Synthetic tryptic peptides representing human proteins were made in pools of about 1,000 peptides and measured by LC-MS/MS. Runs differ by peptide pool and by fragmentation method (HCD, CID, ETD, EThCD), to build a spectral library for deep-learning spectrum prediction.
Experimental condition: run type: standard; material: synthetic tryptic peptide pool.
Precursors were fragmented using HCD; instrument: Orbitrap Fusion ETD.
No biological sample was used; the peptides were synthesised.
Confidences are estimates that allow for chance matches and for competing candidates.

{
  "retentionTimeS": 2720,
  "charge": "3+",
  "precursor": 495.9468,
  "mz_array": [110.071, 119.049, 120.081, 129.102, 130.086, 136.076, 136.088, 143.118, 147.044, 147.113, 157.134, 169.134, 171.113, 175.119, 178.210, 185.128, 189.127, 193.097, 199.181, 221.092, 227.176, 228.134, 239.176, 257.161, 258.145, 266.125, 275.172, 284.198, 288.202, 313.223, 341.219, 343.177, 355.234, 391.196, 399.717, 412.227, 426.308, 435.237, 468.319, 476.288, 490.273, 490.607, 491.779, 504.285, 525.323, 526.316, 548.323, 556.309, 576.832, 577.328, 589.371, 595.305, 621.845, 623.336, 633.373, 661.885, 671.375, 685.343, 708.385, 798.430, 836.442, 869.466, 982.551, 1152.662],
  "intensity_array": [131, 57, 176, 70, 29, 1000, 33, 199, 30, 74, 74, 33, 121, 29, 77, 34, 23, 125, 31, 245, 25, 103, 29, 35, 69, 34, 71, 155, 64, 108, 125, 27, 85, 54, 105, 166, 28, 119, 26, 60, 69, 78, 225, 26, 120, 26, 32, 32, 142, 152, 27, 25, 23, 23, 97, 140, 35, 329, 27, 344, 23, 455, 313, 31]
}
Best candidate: YGLGILALC(cam)LHQK (firm, 99%)
Mods: carbamidomethylation on C9
Explained intensity: 84%
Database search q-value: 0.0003
Observed mass: 1484.819 Da
Residues whose order the peaks leave open: C9-L10
Peak assignments: H immonium = 110.071, y1-H2O = 129.102, y1-NH3 = 130.086, Y immonium = 136.076, GL-CO internal = 143.118, y1 = 147.113, LA-CO internal = 157.134, GL internal = 171.113, LA internal = 185.128, a2 = 193.097, IL-CO internal = 199.181, b2 = 221.092, IL internal = 227.176, GLG internal = 228.134, y2-H2O = 257.161, y2-NH3 = 258.145, HQ internal = 266.125, y2 = 275.172, LGI internal = 284.198, GLGI internal = 341.219, y5^2 = 343.177, GILA internal = 355.234, b4 = 391.196, y6^2 = 399.717, y3 = 412.227, y7^2 = 435.237, a5 = 476.288, prec-NH3^3 = 490.273, prec-NH3^3 M+1 = 490.607, y8^2 = 491.779, b5 = 504.285, y9^2 = 548.323, y10^2 = 576.832, y10^2 M+1 = 577.328, y11^2 = 633.373, y12^2 = 661.885, y5 = 685.343, y6 = 798.430, y7 = 869.466, y8 = 982.551, y10 = 1152.662